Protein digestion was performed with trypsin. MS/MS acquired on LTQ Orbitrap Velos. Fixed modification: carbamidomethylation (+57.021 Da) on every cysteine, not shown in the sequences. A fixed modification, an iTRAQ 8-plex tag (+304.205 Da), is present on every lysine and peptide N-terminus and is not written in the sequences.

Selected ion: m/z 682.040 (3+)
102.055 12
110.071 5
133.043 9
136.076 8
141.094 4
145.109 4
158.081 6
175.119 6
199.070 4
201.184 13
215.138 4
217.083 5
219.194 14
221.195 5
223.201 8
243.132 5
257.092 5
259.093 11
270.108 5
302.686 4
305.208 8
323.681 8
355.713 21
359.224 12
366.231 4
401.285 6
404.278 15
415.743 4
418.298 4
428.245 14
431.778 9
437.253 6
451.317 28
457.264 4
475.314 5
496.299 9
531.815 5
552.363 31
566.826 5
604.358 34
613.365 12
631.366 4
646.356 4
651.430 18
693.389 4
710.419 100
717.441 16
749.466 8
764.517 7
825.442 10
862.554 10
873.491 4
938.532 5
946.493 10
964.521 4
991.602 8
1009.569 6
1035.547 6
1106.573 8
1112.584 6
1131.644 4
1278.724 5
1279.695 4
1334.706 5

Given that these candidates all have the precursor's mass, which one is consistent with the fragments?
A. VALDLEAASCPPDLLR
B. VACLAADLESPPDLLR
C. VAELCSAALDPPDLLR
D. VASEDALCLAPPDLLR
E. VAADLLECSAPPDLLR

The answer is VAELCSAALDPPDLLR, option C. The b and y ion matches total 8 for A, 8 for B, 16 for C, 8 for D and 8 for E.

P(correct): 0.99
Assignments:
  175.119 y1
  401.285 y3
  613.365 y5
  710.419 y6
  355.713 y6++
  825.442 y7
  938.532 y8
  1009.569 y9
  404.278 b1
  475.314 b2
  604.358 b3
  717.441 b4
  964.521 b6
  1035.547 b7
  1106.573 b8
  1334.706 b10
  693.389 y6-NH3
  946.493 b6-H2O
  215.138 int. EL-CO
  243.132 int. EL
  102.055 Imm-E
  133.043 Imm-C(cam)